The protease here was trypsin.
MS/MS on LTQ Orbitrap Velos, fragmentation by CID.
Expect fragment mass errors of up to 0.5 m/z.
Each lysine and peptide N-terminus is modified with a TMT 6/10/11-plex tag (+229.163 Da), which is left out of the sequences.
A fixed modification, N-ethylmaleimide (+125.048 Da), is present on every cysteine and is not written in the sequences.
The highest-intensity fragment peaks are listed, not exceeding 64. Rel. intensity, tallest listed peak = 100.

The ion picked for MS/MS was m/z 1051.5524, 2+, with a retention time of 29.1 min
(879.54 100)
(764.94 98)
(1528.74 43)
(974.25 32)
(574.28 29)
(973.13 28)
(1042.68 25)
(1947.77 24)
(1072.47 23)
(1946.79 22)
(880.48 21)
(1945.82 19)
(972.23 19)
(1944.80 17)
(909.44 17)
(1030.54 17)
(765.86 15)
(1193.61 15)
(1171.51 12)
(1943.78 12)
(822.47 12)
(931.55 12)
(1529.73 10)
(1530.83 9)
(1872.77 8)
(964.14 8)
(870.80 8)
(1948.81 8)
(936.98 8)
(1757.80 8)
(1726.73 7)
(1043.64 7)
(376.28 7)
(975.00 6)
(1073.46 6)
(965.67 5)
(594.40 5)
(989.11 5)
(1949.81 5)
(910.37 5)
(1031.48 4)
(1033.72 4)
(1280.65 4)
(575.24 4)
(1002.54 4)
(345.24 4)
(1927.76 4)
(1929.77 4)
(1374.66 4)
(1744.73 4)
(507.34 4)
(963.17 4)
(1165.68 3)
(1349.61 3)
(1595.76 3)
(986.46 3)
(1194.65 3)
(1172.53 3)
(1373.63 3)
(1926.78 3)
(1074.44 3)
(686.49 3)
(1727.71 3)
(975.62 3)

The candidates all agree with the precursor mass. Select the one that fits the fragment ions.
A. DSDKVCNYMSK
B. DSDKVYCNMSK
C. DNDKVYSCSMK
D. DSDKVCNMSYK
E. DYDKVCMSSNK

Choose C, DNDKVYSCSMK. In terms of matched b and y ions, the counts are 6 for A, 6 for B, 19 for C, 5 for D and 5 for E.

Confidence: firm
Ions assigned: 879.54 y10^2, 764.94 y8^2, 1528.74 y8, 574.28 b3, 1042.68 p-H2O^2, 1072.47 y6, 909.44 y5, 1030.54 b5, 1193.61 b6, 1171.51 y7, 822.47 y4, 931.55 b4, 1529.73 y8+i, 1757.80 y10, 1726.73 b10, 376.28 y1, 1073.46 y6+i, 594.40 y3, 910.37 y5+i, 1031.48 b5+i, 1280.65 b7, 575.24 b3+i, 1002.54 a5, 345.24 b1, 507.34 y2, 1165.68 a6, 1595.76 b9, 1194.65 b6+i, 1172.53 y7+i, 1727.71 b10+i